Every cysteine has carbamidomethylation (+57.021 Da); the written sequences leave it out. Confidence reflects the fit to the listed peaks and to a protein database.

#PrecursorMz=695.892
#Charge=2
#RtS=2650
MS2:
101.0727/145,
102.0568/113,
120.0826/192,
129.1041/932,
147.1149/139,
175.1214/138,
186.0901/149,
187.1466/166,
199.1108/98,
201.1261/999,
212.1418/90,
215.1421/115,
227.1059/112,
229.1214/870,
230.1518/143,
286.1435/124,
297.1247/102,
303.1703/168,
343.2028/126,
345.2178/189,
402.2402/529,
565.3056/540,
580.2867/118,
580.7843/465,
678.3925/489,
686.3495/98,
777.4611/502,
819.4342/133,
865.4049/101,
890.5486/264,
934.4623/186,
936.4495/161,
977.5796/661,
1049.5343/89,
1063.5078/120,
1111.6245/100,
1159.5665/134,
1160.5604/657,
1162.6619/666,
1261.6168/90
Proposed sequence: VEGQSLVIYGPTK
Estimated confidence: 99%
Mods: none | Chemical formula: C63H103N15O20 | Explained intensity: 67% | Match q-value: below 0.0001 | Protein's organism: Carnobacterium divergens | Measured neutral mass: 1389.769 Da
Ion assignments: Q immonium (101.0727) | E immonium (102.0568) | y1-H2O (129.1041) | y1 (147.1149) | internal GQ (186.0901) | internal PT (199.1108) | a2 (201.1261) | b2 (229.1214) | y2-H2O (230.1518) | b3 (286.1435) | y3 (345.2178) | y4 (402.2402) | y5 (565.3056) | y6 (678.3925) | y7 (777.4611) | y8 (890.5486) | y9 (977.5796) | y11 (1162.6619)

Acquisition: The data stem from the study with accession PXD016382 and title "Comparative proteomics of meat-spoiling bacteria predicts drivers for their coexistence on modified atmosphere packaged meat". Recorded for this sample: material: bacterial cells; medium: meat simulation medium; time: exponential growth phase. Proteins were cut into peptides with trypsin. The fragmentation method was HCD, and the measurements were made on Q Exactive HF-X.